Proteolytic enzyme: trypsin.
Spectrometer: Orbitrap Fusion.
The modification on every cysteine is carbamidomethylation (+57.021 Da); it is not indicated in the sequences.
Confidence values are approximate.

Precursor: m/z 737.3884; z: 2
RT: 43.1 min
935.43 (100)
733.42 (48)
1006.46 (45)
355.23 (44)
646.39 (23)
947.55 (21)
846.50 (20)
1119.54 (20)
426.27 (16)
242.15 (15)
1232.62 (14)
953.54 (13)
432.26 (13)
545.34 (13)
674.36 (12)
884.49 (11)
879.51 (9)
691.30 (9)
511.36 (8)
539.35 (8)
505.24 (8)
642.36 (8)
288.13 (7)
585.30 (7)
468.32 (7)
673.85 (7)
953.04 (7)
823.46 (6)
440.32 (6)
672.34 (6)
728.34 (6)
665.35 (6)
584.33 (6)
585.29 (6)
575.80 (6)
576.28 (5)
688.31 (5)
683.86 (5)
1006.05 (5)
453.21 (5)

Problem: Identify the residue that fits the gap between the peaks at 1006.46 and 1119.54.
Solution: The difference is 113.08, which corresponds to leucine or isoleucine (L/I), residue mass 113.08.

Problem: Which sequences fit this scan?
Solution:
- LQLLAPFDAWDGK (0.99)

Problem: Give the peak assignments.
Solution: 242.15 -> b2, 355.23 -> b3, 426.27 -> internal QLLA, 440.32 -> a4, 468.32 -> b4, 505.24 -> y4, 511.36 -> a5, 539.35 -> b5, 576.28 -> y5, 672.34 -> y12-NH3++, 691.30 -> y6, 935.43 -> y8, 1006.46 -> y9, 1119.54 -> y10, 1232.62 -> y11
Looks chimeric with: GTFFINDKLNITLSTLGSIR, charge 3, m/z 737.41; its peaks: 432.26 -> y4, 453.21 -> b4, 545.34 -> y5, 646.39 -> y6, 733.42 -> y7, 846.50 -> y8, 947.55 -> y9